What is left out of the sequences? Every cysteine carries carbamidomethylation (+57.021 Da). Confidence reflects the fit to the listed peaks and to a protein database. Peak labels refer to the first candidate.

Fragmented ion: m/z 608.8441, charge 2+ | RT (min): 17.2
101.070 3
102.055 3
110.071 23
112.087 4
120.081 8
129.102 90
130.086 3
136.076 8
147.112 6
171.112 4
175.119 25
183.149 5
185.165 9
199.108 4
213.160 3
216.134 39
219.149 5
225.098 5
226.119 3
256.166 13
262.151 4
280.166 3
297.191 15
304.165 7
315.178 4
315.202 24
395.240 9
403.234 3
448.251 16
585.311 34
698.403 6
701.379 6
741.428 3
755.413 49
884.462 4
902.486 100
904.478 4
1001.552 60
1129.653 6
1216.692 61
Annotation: 175.119 y1 +R, 262.151 y2 +S, 448.251 y4 +SV, 585.311 y5 +H, 755.413 y7 +GL, 902.486 y8 +F, 1001.552 y9 +V, 1129.653 y10 +K, 216.134 b2 +SK, 315.202 b3 +V, 199.108 b2-NH3, 297.191 b3-H2O, 171.112 int. GL, 225.098 int. HS, 304.165 int. VFG, 110.071 immonium H, 112.087 immonium R-NH3, 120.081 immonium F
What it could be: {"SKVFGLHSVSR": "near certain"}
Calculated monoisotopic mass: 1215.6724 Da
Taxon: Mus musculus

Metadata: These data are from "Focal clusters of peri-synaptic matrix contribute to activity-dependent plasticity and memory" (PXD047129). Source organism: Mus musculus. Digested with trypsin. The experiment used Q Exactive HF as its mass spectrometer.